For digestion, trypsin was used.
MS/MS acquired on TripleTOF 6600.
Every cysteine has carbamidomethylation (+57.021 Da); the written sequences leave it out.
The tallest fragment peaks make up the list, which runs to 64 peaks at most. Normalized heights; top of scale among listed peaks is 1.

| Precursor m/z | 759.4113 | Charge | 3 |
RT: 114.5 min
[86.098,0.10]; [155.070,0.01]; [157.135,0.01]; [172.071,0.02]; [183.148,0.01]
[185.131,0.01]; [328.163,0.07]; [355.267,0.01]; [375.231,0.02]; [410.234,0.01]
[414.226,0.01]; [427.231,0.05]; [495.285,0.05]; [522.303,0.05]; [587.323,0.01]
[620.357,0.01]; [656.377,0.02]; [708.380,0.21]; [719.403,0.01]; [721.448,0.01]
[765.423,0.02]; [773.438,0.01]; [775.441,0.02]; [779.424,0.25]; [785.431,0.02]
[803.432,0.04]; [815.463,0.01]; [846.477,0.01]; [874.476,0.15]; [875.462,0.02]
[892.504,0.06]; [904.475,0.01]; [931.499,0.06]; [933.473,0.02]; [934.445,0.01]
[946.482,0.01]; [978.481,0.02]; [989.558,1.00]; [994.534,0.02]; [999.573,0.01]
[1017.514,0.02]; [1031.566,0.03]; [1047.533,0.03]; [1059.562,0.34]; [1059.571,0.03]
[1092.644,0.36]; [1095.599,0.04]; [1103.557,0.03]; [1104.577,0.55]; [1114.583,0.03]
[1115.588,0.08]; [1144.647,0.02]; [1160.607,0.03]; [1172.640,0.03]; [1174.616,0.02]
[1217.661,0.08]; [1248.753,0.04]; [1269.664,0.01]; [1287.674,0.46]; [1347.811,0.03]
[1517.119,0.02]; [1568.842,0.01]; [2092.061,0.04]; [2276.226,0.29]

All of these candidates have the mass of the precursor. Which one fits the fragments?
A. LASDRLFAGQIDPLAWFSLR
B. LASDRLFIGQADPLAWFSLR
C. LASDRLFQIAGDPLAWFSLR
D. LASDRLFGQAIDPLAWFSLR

It is A, LASDRLFAGQIDPLAWFSLR. Matched b and y ion counts: 19 for A, 15 for B, 16 for C and 17 for D.

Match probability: 99%
Identified fragments:
mz,ion
86.098,imm(L/I)
157.135,a2
185.131,b2
375.231,y3
495.285,y8(2+)
522.303,y4
656.377,b6
708.380,y5
775.441,a7
779.424,y6
785.431,b7-H2O
803.432,b7
846.477,a8
874.476,b8
875.462,y7-NH3
892.504,y7
931.499,b9
989.558,y8
994.534,y17-NH3(2+)
1031.566,a10
1059.562,b10
1104.577,y9
1144.647,a11
1172.640,b11
1217.661,y10
1269.664,b12-H2O
1287.674,b12
1568.842,b15
2092.061,y18
2276.226,prec